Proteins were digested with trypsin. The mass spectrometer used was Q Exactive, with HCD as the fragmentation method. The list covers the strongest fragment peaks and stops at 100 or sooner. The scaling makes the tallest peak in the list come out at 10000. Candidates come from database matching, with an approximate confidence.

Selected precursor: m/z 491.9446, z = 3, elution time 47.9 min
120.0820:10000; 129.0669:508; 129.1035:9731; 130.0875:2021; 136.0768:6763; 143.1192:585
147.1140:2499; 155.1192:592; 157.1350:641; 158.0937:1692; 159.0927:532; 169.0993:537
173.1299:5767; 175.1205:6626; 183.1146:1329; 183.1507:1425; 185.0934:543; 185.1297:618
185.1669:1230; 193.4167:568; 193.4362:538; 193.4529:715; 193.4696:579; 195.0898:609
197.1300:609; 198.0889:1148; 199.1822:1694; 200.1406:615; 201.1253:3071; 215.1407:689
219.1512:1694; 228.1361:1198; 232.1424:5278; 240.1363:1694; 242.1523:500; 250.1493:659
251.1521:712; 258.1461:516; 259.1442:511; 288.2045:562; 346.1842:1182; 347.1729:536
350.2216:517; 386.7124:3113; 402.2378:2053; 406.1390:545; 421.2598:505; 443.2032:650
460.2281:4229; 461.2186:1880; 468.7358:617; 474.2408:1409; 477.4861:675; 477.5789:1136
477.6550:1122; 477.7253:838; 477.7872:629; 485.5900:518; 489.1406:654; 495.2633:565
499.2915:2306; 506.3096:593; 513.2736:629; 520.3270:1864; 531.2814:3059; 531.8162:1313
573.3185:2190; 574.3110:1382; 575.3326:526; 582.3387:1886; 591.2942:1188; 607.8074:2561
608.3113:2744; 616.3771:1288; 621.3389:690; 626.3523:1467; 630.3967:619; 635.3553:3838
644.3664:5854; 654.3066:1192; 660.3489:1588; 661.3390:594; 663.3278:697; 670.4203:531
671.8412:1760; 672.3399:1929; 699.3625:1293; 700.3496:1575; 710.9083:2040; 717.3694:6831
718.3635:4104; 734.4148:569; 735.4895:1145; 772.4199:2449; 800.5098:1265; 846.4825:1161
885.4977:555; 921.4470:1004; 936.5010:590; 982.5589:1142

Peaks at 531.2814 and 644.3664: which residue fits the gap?
A gap of 113.0850 fits leucine or isoleucine (L/I), residue mass 113.0841.

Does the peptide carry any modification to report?
No reportable modification.

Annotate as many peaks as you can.
y1 175.1205; y2 232.1424; y3 346.1842; y4 460.2281; y5 573.3185; y6 660.3489; y7 717.3694; b5 531.2814; b6 644.3664; y1-NH3 158.0937; y4-NH3 443.2032; y7-H2O 699.3625; y7-NH3 700.3496; y12-NH3²⁺ 621.3389; b5-H2O 513.2736; b6-H2O 626.3523; internal IGS-H2O 240.1363; internal IGS 258.1461

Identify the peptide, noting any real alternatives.
* KSISDLIGSLNNGR 99%

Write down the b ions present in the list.
b5 and b6.

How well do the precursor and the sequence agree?
Against the calculated m/z of 491.9388, the error is +11.7 ppm.

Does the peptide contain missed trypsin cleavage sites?
Uncut after K1; total 1.

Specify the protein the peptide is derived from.
DNA repair endonuclease XPF (ERCC4, Q92889), residues 727 to 740.